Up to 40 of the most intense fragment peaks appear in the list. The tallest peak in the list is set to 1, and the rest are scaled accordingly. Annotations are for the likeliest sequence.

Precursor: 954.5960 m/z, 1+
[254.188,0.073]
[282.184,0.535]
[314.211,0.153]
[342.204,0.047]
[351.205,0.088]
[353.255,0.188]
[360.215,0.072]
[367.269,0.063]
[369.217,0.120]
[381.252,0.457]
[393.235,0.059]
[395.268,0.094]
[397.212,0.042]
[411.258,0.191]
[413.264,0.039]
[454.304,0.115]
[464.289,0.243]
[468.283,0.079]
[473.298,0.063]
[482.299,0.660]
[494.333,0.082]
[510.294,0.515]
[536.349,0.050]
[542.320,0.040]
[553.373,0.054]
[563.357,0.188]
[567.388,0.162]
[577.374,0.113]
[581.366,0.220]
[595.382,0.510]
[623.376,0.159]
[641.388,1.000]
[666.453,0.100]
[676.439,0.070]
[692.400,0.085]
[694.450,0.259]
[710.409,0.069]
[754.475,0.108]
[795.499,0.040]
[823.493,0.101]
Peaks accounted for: int LPA = 282.184 | b3+ = 314.211 | y3-H2O+ = 342.204 | y3+ = 360.215 | int PAIV = 381.252 | int LLPA = 395.268 | b4+ = 411.258 | a5+ = 454.304 | b5-H2O+ = 464.289 | y4+ = 473.298 | b5+ = 482.299 | int PAIVE = 510.294 | a6+ = 567.388 | b6-H2O+ = 577.374 | b6+ = 595.382 | y6-H2O+ = 623.376 | y6+ = 641.388 | a7+ = 666.453 | b7-H2O+ = 676.439 | b7+ = 694.450 | y7+ = 754.475 | a8+ = 795.499 | b8+ = 823.493
Putative IDs:
- SLLPAIVEL: high
Modifications: none; Molecular formula: C45H79N9O13; Monoisotopic mass: 953.5797 Da; Share of listed intensity explained: 79%; Cleavages seen: 7 of 8; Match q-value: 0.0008; Observed mass: 953.589 Da; Residues the ladder does not order: S1-L2

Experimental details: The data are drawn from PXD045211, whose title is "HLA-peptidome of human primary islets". Organism of origin: Homo sapiens. Experimental condition: material: pancreatic islets; clinical group: non-diabetic donor; treatment: none (untreated); extract: HLA class I-bound peptides (W6/32 immunoprecipitation). These are peptides measured without any protease digest. Source instrument: timsTOF SCP.